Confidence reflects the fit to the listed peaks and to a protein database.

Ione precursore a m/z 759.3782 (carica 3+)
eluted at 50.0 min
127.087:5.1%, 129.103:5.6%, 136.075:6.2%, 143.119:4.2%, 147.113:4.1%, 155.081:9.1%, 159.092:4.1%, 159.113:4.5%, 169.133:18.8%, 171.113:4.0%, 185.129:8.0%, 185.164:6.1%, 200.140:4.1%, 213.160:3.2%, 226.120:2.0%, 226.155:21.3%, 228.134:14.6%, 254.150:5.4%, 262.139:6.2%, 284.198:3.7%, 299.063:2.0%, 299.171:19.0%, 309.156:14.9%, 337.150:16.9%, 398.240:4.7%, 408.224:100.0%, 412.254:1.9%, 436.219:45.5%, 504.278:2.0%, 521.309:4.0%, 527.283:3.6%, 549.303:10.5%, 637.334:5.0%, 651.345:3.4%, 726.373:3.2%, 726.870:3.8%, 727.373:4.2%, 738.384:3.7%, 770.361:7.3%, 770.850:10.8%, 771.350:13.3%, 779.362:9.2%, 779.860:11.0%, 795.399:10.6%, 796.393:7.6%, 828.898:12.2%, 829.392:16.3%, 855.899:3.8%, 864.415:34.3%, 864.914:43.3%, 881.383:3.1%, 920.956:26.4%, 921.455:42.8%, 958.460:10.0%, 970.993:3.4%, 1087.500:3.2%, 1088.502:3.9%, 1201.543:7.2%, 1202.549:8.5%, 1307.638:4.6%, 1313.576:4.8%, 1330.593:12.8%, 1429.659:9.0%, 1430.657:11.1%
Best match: [Gln->pyro-Glu]-QAGPVIAVQVENEYGSFNKDK
Reliability: 99%
Modifications: cyclisation to pyroglutamate on the N-terminus
Protein: Beta-galactosidase-1-like protein 3 (GLB1L3, Q8NCI6)
Location: 215-235
Organism: Homo sapiens
Neutral mass: 2275.113 Da
Peak annotations: 129.103 y1-H2O; 136.075 Imm-Y; 147.113 y1; 155.081 a2; 226.120 AGP internal; 254.150 GPV internal; 262.139 y2; 284.198 VIA internal; 299.171 AVQ internal; 309.156 a4; 337.150 b4; 398.240 AVQV internal; 408.224 a5; 412.254 IAVQ internal; 436.219 b5; 504.278 y4; 521.309 a6; 549.303 b6; 651.345 y5; 738.384 y6; 770.361 y13-H2O++; 770.850 y13-NH3++; 771.350 y13-NH3++ iso1; 779.362 y13++; 779.860 y13++ iso1; 795.399 y7; 828.898 y14++; 829.392 y14++ iso1; 855.899 y15-NH3++; 864.415 y15++; 864.914 y15++ iso1; 920.956 y16++; 921.455 y16++ iso1; 958.460 y8; 1087.500 y9; 1088.502 y9 iso1; 1201.543 y10; 1202.549 y10 iso1; 1330.593 y11; 1429.659 y12; 1430.657 y12 iso1

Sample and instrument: Organism of origin: Homo sapiens. The digesting enzyme was trypsin. Fragmentation mode: HCD.